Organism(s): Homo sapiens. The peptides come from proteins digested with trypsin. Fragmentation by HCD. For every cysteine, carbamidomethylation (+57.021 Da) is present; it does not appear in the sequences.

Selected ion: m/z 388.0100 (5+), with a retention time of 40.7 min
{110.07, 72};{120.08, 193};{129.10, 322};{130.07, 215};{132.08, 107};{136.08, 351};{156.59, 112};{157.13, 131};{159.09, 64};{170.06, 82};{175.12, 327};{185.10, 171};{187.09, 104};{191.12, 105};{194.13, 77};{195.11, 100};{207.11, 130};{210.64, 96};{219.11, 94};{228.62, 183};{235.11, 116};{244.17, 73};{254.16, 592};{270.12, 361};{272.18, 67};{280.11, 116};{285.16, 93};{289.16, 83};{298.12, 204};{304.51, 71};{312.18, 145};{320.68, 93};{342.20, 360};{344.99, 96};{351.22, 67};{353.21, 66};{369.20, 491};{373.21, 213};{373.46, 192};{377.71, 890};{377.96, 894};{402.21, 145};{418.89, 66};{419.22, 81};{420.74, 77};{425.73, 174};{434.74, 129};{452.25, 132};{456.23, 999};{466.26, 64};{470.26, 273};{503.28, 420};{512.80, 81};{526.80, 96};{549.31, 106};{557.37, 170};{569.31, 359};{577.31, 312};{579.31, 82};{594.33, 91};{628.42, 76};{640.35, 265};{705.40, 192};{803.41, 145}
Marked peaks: 456.23 -> y4+ | 369.20 -> y3+ | 503.28 -> y13+++ | 569.31 -> y5+ | 136.08 -> Y immonium | 175.12 -> y1+ | 577.31 -> internal PRPPE | 640.35 -> y6+ | 298.12 -> b2-H2O+ | 705.40 -> internal PRPPEK | 228.62 -> y4++ | 185.10 -> y3++ | 312.18 -> y2+ | 402.21 -> y7++ | 803.41 -> y7+ | 452.25 -> internal PPEK | 156.59 -> y2++ | 320.68 -> y6++ | 285.16 -> y5++ | 579.31 -> y10++ | 419.22 -> y11+++ M+1 | 110.07 -> H immonium | 351.22 -> internal PRP | 418.89 -> y11+++ | 159.09 -> W immonium | 466.26 -> y8++
Candidate peptides:
  EWIPRPPEKYALSGHR (confident)
Mods: none
Chemical formula: C89H134N26O23
Monoisotopic mass: 1935.0115 Da
Share of listed intensity explained: 44%
Protein: Platelet-activating factor acetylhydrolase IB subunit beta (PAFAH1B1, P43034)
Stretches of unproven order: E1-I3, P4-R5, P7-E8